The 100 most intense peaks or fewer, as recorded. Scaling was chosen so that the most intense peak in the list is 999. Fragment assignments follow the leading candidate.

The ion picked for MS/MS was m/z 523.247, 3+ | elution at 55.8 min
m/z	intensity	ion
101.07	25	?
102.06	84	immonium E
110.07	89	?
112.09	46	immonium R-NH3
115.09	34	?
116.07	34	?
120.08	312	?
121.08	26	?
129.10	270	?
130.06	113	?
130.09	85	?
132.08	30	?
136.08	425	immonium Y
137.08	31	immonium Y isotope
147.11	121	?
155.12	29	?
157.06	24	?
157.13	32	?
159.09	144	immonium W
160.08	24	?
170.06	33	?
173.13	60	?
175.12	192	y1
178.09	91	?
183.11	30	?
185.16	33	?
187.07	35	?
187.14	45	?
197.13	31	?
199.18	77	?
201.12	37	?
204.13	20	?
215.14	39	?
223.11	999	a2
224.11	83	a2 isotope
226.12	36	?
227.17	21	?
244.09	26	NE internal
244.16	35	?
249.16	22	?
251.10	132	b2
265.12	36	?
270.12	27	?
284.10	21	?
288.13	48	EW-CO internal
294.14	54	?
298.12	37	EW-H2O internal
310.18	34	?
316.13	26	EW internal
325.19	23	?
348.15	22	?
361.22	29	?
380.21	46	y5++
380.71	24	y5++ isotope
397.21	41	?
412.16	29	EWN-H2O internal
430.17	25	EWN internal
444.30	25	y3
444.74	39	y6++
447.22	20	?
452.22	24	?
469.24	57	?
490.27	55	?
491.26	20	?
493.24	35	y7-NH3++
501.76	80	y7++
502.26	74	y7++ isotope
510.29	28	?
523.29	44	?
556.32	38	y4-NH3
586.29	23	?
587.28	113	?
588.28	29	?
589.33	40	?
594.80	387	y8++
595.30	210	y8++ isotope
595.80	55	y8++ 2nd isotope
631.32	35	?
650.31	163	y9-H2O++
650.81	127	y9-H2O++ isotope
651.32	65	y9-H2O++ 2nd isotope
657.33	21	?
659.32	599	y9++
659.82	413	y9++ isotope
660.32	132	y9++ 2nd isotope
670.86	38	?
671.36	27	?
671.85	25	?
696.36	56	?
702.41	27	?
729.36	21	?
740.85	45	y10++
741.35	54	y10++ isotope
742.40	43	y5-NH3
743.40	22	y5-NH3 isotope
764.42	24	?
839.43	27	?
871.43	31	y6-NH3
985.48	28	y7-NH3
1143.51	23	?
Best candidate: SYEWNEWELRR
ID confidence: firm, 99%
Other candidates: none
Modified residues: none
Elemental formula: C71H98N20O21
Monoisotopic mass: 1566.7215 Da
Bonds covered: 8 of 10
From protein: Cilia- and flagella-associated protein 206 (CFAP206, Q8IYR0)
Position in protein: 531-541
Organism: Homo sapiens
Neutral mass: 1566.719 Da
Order not fixed by the main ion series: W7-E8, L9-R10

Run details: The sample is from Homo sapiens. The sample: material: ejaculated spermatozoa. Protein cleavage by trypsin. Fragment ions were generated by HCD.